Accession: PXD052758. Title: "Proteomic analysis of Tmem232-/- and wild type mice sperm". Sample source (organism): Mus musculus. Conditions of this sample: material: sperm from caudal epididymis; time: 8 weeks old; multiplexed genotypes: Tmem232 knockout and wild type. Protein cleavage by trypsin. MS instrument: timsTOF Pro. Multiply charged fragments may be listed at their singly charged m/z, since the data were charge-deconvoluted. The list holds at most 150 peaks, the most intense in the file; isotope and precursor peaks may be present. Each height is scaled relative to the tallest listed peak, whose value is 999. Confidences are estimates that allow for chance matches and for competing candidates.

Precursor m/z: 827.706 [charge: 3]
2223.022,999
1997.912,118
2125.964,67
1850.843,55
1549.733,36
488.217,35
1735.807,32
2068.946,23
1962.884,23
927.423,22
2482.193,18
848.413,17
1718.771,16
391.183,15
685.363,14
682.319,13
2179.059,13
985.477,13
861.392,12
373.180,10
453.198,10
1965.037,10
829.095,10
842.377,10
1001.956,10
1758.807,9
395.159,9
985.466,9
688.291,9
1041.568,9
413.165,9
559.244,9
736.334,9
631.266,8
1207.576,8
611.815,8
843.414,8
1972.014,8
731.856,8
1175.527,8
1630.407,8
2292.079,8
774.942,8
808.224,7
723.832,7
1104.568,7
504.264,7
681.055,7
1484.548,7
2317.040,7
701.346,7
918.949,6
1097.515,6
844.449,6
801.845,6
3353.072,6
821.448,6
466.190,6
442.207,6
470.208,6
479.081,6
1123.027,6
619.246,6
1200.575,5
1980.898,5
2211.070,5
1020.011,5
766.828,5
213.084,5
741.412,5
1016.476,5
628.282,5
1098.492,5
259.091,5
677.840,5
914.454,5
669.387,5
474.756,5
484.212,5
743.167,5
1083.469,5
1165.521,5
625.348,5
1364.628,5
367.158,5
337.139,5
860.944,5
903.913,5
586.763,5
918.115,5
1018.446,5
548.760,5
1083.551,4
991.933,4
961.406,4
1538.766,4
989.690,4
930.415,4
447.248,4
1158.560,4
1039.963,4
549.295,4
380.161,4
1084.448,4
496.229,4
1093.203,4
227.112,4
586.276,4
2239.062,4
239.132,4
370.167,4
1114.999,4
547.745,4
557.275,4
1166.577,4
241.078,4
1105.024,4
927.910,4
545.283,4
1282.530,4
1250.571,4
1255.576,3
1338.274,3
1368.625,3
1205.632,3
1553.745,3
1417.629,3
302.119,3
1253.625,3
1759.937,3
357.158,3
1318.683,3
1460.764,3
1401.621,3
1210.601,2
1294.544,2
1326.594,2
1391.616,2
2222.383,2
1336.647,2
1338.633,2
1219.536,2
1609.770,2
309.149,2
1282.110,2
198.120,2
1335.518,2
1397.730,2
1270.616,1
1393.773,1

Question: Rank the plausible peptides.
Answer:
1. EEPGAFDWSVYSQHAC[+57.0215]LIEDK	99%

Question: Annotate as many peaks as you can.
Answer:
- 259.091: b2
- 391.183: y3
- 395.159: b4-H2O
- 413.165: b4
- 466.190: b5-H2O
- 488.217: internal-DWSV
- 504.264: y4
- 548.760: y9-NH3 2+
- 557.275: y9 2+
- 682.319: y11 2+
- 731.856: y12 2+
- 848.413: y7
- 985.477: y8
- 1200.575: y10
- 1549.733: y13
- 1718.771: y14-NH3
- 1735.807: y14
- 1850.843: y15
- 1980.898: y16-NH3
- 1997.912: y16
- 2068.946: y17
- 2125.964: y18
- 2223.022: y19

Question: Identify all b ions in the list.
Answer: b2 and b4.

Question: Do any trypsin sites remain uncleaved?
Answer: The peptide contains none.